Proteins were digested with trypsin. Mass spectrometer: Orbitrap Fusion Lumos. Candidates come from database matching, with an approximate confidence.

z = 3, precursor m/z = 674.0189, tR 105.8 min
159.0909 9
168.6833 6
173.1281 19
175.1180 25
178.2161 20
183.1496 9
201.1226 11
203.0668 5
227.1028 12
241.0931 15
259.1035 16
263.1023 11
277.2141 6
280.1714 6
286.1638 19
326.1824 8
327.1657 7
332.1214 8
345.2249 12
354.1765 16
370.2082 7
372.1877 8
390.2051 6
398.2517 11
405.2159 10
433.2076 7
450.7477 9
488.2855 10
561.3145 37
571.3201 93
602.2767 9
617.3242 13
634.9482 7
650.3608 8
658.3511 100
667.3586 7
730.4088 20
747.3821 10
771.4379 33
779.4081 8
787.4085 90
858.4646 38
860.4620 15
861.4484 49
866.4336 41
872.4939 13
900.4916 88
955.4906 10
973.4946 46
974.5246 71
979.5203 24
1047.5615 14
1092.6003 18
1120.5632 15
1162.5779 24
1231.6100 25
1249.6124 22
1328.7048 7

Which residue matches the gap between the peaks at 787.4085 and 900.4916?
Gap: 113.0831 | Match: leucine or isoleucine (L/I) | Residue mass: 113.0841

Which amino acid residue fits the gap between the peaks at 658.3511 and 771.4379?
The two peaks differ by 113.0868; this matches leucine or isoleucine (L/I), residue mass 113.0841.

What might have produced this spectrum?
RLQYPELFDSLSPEAVR
How sure: confident

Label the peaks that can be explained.
173.1281 is internal-SL-CO, 175.1180 is y1+, 201.1226 is internal-SL, 203.0668 is internal-DS, 227.1028 is internal-PE, 263.1023 is internal-FD, 286.1638 is y5++, 345.2249 is y3+, 390.2051 is internal-ELF, 398.2517 is b3+, 405.2159 is internal-LQY, 450.7477 is b7++, 561.3145 is b4+, 571.3201 is y5+, 617.3242 is y11++, 658.3511 is y6+, 771.4379 is y7+, 787.4085 is b6+, 858.4646 is y8+, 872.4939 is a7+, 900.4916 is b7+, 955.4906 is y9-H2O+, 973.4946 is y9+, 1047.5615 is b8+, 1120.5632 is y10+, 1162.5779 is b9+, 1231.6100 is b10-H2O+, 1249.6124 is b10+

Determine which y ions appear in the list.
y1, y3, y5, y6, y7, y8, y9, y10 and y11.